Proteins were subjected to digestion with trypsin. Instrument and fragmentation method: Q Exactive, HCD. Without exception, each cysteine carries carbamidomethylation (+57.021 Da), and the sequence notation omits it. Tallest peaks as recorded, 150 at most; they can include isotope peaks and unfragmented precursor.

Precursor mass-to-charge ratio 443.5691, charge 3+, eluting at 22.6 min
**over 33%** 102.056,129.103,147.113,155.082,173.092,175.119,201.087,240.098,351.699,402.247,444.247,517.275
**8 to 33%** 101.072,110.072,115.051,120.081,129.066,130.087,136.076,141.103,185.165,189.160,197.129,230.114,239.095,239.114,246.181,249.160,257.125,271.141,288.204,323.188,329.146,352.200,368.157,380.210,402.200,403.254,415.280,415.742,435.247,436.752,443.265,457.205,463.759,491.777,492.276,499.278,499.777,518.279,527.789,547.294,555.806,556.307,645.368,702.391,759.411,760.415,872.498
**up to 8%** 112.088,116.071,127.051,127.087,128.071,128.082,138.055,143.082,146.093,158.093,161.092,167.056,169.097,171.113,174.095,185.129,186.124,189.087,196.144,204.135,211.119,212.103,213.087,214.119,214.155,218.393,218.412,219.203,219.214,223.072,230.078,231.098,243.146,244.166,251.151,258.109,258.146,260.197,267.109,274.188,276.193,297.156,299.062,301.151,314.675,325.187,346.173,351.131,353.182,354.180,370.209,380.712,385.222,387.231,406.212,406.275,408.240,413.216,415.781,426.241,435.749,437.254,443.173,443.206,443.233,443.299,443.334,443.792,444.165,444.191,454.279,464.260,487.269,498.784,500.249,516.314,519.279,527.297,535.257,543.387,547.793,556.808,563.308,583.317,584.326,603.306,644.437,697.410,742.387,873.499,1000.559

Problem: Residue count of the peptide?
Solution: Residue count: 10.

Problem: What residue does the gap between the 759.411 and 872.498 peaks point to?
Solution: Between the peaks lies a gap of 113.087, matching leucine or isoleucine (L/I), for which the residue mass is 113.084.

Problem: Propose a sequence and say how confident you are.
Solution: AEQQIK(gg)DNLR [0.99]

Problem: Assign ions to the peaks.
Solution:
* 175.12 = y1
* 288.20 = y2
* 402.25 = y3
* 517.28 = y4
* 759.41 = y5
* 380.21 = y5 2+
* 872.50 = y6
* 436.75 = y6 2+
* 1000.56 = y7
* 201.09 = b2
* 329.15 = b3
* 457.21 = b4
* 158.09 = y1-NH3
* 385.22 = y3-NH3
* 500.25 = y4-NH3
* 742.39 = y5-NH3
* 491.78 = y7-H2O 2+
* 555.81 = y8-H2O 2+
* 173.09 = a2
* 301.15 = a3
* 370.21 = internal-QQI
* 101.07 = imm Q
* 102.06 = imm E
* 112.09 = imm R-NH3
* 174.10 = a2 iso1
* 380.71 = y5 2+ iso1
* 403.25 = y3 iso1
* 437.25 = y6 2+ iso1
* 492.28 = y7-H2O 2+ iso1
* 518.28 = y4 iso1
* 519.28 = y4 iso2
* 556.31 = y8-H2O 2+ iso1
* 556.81 = y8-H2O 2+ iso2
* 760.42 = y5 iso1
* 873.50 = y6 iso1